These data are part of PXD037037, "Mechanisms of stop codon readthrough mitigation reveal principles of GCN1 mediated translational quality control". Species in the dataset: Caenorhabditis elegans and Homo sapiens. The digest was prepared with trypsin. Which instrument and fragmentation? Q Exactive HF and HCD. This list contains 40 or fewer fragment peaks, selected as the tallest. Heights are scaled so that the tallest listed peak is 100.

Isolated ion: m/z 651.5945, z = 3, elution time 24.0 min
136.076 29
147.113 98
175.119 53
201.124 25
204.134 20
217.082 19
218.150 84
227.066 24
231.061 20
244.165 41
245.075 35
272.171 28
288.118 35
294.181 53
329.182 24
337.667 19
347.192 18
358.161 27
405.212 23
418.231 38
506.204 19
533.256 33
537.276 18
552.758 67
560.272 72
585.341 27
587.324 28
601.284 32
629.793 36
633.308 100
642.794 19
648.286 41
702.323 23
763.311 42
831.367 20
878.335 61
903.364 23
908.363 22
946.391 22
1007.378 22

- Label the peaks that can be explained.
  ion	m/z
y(1)	147.113
y(2)-NH3	201.124
internal ED-CO	217.082
y(2)	218.150
internal ED-H2O	227.066
internal DD	231.061
internal ED	245.075
y(3)-H2O	329.182
y(3)	347.192
y(4)	418.231
b(4)	506.204
y(5)	533.256
y(6)	648.286
b(6)	702.323
y(7)	763.311
b(7)	831.367
y(8)	878.335
y(16)²⁺	903.364
b(8)	946.391
y(9)	1007.378

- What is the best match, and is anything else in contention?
  M[Oxidation]SDRPVEDEDDDDAEAK
Estimated confidence: very high

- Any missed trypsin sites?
  None.